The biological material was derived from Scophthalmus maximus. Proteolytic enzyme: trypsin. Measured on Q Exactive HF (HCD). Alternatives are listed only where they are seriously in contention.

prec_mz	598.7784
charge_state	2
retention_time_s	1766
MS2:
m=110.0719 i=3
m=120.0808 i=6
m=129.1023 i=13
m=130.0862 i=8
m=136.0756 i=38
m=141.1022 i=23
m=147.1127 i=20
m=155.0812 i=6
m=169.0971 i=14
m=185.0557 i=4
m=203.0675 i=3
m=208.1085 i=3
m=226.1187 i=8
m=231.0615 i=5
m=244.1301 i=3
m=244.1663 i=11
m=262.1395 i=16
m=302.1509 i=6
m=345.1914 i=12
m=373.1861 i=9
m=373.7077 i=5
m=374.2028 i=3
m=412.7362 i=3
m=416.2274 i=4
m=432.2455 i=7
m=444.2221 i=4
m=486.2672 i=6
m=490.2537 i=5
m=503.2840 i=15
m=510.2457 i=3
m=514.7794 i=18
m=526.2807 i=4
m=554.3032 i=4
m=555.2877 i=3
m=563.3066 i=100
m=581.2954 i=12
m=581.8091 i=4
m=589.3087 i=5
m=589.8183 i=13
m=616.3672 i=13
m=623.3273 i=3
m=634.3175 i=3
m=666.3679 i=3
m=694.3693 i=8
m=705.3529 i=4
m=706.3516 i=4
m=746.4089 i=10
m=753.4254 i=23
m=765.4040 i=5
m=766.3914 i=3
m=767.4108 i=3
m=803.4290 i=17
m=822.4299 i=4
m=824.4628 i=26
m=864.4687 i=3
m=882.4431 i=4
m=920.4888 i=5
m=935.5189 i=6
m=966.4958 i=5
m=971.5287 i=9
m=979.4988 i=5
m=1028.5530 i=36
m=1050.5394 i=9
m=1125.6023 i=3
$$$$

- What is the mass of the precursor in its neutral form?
  Neutral mass = 2 × (m/z − 1.00728) = 1195.542 Da.

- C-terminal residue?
  That is lysine (K).

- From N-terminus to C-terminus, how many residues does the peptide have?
  A total of 10 residues.

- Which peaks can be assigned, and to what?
  147.1127 = y1 +K | 244.1663 = y2 +P | 746.4089 = y6 | 373.7077 = y6++ | 803.4290 = y7 +G | 966.4958 = y8 +Y | 231.0615 = b2 +DD | 129.1023 = y1-H2O | 130.0862 = y1-NH3 | 503.2840 = y4-NH3 | 203.0675 = a2 | 136.0756 = imm Y

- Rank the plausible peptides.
  1. DDYGPEYLPK	firm, 99%
Likely co-fragmented peptide: APGFAHLAGLDK, charge 2, m/z 598.83; its peaks: 169.0971 = b2 | 226.1187 = b3 | 262.1395 = y2 | 373.1861 = b4 | 432.2455 = y4 | 444.2221 = b5 | 616.3672 = y6 | 694.3693 = b7 | 753.4254 = y7 | 765.4040 = b8 | 822.4299 = b9 | 824.4628 = y8 | 971.5287 = y9 | 1028.5530 = y10 | 1050.5394 = b11 | 1125.6023 = y11